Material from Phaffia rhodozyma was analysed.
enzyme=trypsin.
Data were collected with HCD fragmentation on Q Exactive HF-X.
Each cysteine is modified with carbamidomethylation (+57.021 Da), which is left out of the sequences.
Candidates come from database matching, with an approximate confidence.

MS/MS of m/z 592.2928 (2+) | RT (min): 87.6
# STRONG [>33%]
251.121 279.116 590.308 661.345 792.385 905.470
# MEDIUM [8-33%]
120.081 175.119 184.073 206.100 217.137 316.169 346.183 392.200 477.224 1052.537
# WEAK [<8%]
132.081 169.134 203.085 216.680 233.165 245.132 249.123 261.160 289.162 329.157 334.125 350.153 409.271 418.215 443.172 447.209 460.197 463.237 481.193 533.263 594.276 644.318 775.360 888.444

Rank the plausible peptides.
MFIMALMGNR
P(correct): 99%
Runners-up: none in contention

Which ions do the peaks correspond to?
120.081 (imm. F) | 175.119 (y1) | 203.085 (int MA) | 217.137 (int IM-CO) | 233.165 (int FI-CO) | 245.132 (int IM) | 251.121 (a2) | 261.160 (int FI) | 279.116 (b2) | 289.162 (y2) | 316.169 (int IMA) | 329.157 (y3-NH3) | 346.183 (y3) | 392.200 (b3) | 447.209 (int MALM) | 460.197 (y4-NH3) | 463.237 (int FIMA) | 477.224 (y4) | 590.308 (y5) | 594.276 (b5) | 644.318 (y6-NH3) | 661.345 (y6) | 775.360 (y7-NH3) | 792.385 (y7) | 888.444 (y8-NH3) | 905.470 (y8) | 1052.537 (y9)

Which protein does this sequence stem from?
Annexin (A0A0F7SIG0), residues 555 to 564.

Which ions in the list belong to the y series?
y1, y2, y3, y4, y5, y6, y7, y8 and y9.